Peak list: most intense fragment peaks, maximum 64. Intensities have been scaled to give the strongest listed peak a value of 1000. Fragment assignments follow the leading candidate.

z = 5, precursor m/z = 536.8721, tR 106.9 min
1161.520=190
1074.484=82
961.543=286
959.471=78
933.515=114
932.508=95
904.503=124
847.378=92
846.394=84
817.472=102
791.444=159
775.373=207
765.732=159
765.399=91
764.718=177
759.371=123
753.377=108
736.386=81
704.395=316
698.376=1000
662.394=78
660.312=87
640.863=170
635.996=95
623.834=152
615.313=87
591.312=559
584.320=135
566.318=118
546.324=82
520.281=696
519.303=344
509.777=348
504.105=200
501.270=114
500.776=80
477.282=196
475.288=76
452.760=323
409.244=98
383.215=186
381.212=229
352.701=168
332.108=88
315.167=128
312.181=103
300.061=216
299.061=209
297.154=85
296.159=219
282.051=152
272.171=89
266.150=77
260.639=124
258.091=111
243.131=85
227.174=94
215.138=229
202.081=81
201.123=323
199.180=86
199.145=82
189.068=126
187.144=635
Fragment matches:
y2 +HR: 312.181
y3 +A: 383.215
y4 +H: 520.281
y4(2+): 260.639
y5 +A: 591.312
y5(2+): 296.159
y6 +I: 704.395
y6(2+): 352.701
y7 +L: 817.472
y7(2+): 409.244
y8 +S: 904.503
y8(2+): 452.760
y9(2+) +N: 509.777
y10(2+) +L: 566.318
y11(2+) +D: 623.834
y17(3+): 635.996
y21(3+): 764.718
b2 +GM: 189.068
b8: 775.373
y9-18(2+): 500.776
y9-17(2+): 501.270
y11-17(2+): 615.313
b3-18: 258.091
internal ADK: 315.167
internal TDD: 332.108
Peptide: GMSISDLADKLSTDDLNSLIAHAHR (99%)
Chemical formula: C112H186N34O40S
Error: -1.7 ppm
Matched intensity: 42%
Backbone bonds with an ion: 13 of 24
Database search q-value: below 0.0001
Protein: MICOS complex subunit MIC60 (Immt, A0A9J7GG24)
Protein positions: 381-405
Species: Cricetulus griseus
Measured neutral mass: 2679.324 Da
Order taken from the database: G1-M2, S3-I4, S5-A8, D9-D14, H24-R25

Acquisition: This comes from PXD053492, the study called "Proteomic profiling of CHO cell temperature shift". The specimen is from Cricetulus griseus. The sample: strain: CHO-K1 (monoclonal antibody producing); material: cells; medium: SFM-II; treatment: temperature shift to 31 °C. The peptides come from proteins digested with trypsin. Data were collected with HCD fragmentation on Orbitrap Eclipse.